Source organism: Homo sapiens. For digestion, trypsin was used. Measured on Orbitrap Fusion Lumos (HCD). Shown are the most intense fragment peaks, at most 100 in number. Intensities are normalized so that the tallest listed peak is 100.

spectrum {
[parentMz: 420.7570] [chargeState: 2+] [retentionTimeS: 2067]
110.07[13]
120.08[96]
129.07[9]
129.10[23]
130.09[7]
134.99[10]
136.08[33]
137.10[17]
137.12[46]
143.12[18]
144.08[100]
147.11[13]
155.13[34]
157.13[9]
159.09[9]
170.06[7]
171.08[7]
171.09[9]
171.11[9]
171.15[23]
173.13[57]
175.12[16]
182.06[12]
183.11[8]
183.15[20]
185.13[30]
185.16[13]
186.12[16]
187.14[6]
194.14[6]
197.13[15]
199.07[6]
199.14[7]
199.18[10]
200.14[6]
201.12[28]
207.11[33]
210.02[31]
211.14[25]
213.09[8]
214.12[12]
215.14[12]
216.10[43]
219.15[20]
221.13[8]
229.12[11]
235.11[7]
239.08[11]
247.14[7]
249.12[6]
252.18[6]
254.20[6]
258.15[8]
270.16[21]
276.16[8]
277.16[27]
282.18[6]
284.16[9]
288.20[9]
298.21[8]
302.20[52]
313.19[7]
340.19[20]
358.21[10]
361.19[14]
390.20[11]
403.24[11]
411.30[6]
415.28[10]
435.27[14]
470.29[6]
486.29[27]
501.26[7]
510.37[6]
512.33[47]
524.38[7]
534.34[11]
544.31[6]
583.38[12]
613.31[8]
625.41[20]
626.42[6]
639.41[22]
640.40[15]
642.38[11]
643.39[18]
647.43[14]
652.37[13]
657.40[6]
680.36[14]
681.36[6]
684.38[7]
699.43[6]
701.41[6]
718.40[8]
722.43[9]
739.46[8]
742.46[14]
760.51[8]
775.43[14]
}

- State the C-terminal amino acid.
  Lysine (K)

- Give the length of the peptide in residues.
  Its length is 7 residues.

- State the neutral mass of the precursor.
  Mass (neutral) 839.499 Da, computed as (m/z − 1.00728) × 2.

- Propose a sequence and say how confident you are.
  TNLPIFK[+8.0142]
Confidence in the match: confident

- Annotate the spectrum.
  120.08 immonium F; 302.20 y2+; 512.33 y4+; 137.12 y1-H2O+; 216.10 b2+; 155.13 y1+; 625.41 y5+; 358.21 int PIF; 415.28 y3+; 722.43 y6-NH3+; 739.46 y6+; 199.07 b2-NH3+

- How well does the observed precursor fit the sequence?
  The m/z should be 420.7571 in theory, so the error is -0.2 ppm.